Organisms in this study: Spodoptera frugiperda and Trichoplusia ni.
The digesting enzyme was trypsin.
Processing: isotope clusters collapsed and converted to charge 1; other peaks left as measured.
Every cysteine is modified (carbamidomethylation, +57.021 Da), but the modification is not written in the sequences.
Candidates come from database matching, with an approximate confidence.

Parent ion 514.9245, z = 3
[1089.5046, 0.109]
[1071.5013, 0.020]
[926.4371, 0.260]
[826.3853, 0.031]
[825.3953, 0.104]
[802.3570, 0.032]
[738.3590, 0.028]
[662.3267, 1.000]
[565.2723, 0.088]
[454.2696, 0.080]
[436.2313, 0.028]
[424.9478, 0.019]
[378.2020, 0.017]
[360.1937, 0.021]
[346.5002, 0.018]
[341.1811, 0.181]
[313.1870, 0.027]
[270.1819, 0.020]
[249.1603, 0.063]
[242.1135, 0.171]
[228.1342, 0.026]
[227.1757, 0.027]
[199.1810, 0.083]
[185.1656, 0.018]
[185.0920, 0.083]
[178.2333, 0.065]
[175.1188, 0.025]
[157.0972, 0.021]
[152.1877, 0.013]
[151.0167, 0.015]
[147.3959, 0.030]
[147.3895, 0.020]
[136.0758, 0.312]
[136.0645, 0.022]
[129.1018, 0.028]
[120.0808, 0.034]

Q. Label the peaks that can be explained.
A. F immonium at 120.0808, Y immonium at 136.0758, a2 at 157.0972, y1 at 175.1188, b2 at 185.0920, AGV internal at 228.1342, b3 at 242.1135, GVL internal at 270.1819, a4 at 313.1870, b4 at 341.1811, LYT-H2O internal at 360.1937, LYT internal at 378.2020, y3 at 436.2313, b5 at 454.2696, y4 at 565.2723, y5 at 662.3267, y6 at 825.3953, y7 at 926.4371, y8-H2O at 1071.5013, y8 at 1089.5046

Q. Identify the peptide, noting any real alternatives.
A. (ac)-AAGVLYTYPENFR, 99%

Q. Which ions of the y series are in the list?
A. y1, y3, y4, y5, y6, y7 and y8.

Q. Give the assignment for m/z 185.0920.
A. The ion b2 gives the peak at m/z 185.0920; it corresponds to the first 2 residues (AA), charge 1+.

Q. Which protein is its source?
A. Elongation factor 1-gamma (LOC118267505, A0A9R0EJ91, Spodoptera frugiperda), residues 29 to 41; number of other genes with the same peptide: 2.